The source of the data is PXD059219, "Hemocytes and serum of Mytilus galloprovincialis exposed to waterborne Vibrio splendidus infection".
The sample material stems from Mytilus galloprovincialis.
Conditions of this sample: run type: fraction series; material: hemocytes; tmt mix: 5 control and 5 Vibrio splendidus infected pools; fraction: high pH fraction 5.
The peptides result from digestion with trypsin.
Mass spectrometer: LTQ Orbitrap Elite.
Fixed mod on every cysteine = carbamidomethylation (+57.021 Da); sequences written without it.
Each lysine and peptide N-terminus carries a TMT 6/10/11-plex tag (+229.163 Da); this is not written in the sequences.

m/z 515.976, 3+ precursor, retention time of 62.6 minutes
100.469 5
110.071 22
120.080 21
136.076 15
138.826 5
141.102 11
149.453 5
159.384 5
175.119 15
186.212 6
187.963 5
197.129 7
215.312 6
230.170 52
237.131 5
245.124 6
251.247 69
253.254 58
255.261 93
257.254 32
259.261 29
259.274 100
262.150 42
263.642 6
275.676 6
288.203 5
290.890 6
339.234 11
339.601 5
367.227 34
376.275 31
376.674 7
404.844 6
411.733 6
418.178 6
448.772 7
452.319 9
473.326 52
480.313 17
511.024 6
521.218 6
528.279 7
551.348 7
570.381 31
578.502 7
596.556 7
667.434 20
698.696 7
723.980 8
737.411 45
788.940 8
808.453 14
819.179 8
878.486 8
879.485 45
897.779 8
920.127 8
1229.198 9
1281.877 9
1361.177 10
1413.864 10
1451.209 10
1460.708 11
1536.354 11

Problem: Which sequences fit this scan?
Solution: HIAADAAPPPK (secure, 99%)

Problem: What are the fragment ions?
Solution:
376.275	y1 +K
473.326	y2 +P
570.381	y3 +P
667.434	y4 +P
367.227	b1 +H
480.313	b2 +I
551.348	b3 +A
737.411	b5 +AD
808.453	b6 +A
879.485	b7 +A
339.234	a1
452.319	a2
110.071	imm. H
230.170	whole tag